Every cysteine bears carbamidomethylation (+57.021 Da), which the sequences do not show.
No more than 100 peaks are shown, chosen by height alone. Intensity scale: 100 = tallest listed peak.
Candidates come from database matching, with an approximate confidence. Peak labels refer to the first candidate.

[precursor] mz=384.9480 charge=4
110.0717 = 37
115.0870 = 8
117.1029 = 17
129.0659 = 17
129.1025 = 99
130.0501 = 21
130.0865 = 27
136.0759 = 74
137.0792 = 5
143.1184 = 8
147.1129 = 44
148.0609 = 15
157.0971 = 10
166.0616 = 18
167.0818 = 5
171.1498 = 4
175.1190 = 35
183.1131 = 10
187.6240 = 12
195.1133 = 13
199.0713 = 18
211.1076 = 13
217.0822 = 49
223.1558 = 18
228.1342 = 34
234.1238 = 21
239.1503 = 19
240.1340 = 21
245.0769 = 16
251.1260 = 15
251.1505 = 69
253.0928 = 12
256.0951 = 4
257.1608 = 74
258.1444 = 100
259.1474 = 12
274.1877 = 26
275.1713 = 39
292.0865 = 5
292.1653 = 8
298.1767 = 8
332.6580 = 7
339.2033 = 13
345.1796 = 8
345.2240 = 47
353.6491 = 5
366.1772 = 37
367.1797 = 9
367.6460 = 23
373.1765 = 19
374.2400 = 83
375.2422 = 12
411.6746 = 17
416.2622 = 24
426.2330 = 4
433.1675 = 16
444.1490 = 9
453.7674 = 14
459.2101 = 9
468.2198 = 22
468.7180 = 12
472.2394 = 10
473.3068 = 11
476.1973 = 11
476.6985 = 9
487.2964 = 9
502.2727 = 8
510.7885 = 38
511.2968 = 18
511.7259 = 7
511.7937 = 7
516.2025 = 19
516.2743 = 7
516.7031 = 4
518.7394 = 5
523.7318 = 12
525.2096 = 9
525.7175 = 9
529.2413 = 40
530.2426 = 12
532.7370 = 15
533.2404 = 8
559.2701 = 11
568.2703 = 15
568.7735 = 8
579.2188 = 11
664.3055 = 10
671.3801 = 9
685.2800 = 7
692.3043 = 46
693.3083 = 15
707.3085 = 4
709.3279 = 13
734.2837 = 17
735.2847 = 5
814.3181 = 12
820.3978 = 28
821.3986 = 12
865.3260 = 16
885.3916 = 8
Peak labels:
mz,ion
147.1129,y1
275.1713,y2
374.2400,y3
187.6240,y3++
473.3068,y4
251.1505,b2
366.1772,b3
529.2413,b4
692.3043,b5
820.3978,b6
468.2198,b7++
532.7370,b8++
129.1025,y1-H2O
130.0865,y1-NH3
257.1608,y2-H2O
258.1444,y2-NH3
459.2101,b7-H2O++
523.7318,b8-H2O++
223.1558,a2
664.3055,a5
373.1765,internal KDE
472.2394,internal KDEV
579.2188,internal HDYY
110.0717,H immonium
136.0759,Y immonium
137.0792,Y immonium M+1
259.1474,y2-NH3 M+1
367.1797,b3 M+1
375.2422,y3 M+1
468.7180,b7++ M+1
530.2426,b4 M+1
533.2404,b8++ M+1
693.3083,b5 M+1
821.3986,b6 M+1
Candidate: LHDYYKDEVVQK, very high, 99%
Modified residues: none; Formula: C70H105N17O22; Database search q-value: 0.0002; Source protein: Large ribosomal subunit protein uL5 (rplE, Q7MYG3); Measured neutral mass: 1535.763 Da

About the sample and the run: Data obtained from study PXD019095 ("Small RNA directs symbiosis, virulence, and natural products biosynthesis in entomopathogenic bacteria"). The sample was sourced from Photorhabdus laumondii. The peptides result from digestion with trypsin. Measured on Q Exactive.